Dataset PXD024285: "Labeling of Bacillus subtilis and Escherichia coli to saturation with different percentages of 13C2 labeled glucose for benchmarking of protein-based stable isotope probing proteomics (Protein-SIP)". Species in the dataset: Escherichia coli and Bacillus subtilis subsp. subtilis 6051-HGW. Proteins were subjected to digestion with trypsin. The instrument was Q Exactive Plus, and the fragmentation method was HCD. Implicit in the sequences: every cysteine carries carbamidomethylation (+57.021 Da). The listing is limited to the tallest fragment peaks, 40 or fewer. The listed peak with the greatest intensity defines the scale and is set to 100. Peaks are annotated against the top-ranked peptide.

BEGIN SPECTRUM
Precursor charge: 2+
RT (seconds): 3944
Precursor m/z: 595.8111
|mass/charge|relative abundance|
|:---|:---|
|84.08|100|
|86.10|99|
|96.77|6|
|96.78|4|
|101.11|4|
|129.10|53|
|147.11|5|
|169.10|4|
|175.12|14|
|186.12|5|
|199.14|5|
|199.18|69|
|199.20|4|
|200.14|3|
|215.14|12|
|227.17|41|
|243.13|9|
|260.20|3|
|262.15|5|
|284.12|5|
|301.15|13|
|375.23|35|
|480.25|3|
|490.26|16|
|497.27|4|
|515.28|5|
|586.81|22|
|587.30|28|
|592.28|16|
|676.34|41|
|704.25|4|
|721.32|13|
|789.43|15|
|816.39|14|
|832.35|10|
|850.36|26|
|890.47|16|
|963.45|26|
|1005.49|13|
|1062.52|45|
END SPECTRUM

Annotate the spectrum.
K-NH3 immonium 84.08
L/I immonium 86.10
y9 1062.52
y5 676.34
y3 375.23
precursor-NH3(2+) 587.30
precursor-H2O(2+) 586.81
y4 490.26
y7 890.47
y6 789.43
y1 175.12
b7 816.39
b3 301.15
int. TL 215.14
b2 186.12
b3-NH3 284.12
b5 515.28
y2 262.15
a1 101.11
b2-NH3 169.10
b5-H2O 497.27

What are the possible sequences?
KGDTLWDLSR
How sure: 0.99